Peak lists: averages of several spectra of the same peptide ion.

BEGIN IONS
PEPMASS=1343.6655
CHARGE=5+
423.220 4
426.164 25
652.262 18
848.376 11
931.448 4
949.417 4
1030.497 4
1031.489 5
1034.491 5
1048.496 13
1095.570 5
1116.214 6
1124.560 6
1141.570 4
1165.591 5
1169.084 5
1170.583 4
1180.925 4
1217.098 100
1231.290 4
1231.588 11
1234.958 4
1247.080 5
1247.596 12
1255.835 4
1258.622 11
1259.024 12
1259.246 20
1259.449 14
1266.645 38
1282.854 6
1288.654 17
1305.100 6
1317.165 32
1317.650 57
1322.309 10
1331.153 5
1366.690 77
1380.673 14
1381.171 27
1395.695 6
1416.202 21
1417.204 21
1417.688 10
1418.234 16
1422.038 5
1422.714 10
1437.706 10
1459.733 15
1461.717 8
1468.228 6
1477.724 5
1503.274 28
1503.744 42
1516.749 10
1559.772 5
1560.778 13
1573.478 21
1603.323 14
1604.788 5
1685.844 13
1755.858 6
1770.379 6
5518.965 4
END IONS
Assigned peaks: y22 2+ (1217.098), y23 2+ (1266.645), y24 2+ (1317.165), y25 2+ (1366.690), y26 2+ (1416.202), y27 2+ (1459.733), y28 2+ (1503.274), y29 2+ (1559.772), y30 2+ (1603.323), y60 5+ (1258.622), b3 (426.164), b5 (652.262), b7 (848.376), b8 (949.417), b9 (1048.496), b23 2+ (1247.080), b25 2+ (1331.153), b26 2+ (1380.673), b8-H2O (931.448), b9-H2O (1030.497), b12-H2O (1417.688), internal PEPV (423.220), b9-H2O isotope (1031.489), b23 2+ isotope (1247.596), y24 2+ isotope (1317.650), b26 2+ isotope (1381.171)
Rank 1: DYFPEPVTVSWNSGALTSGVHTFPAVLQ[Deamidated]SSGLYSLSSVVTVPSSSLGTQTYIC[Carbamidomethyl]NVNHKPSNTK
Confidence: low
Competing matches: DYFPEPVTVSWN[Deamidated]SGALTSGVHTFPAVLQSSGLYSLSSVVTVPSSSLGTQTYIC[Carbamidomethyl]NVNHKPSNTK - low
The site of the modification is ambiguous.

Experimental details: The technique used to fragment the peptides was HCD.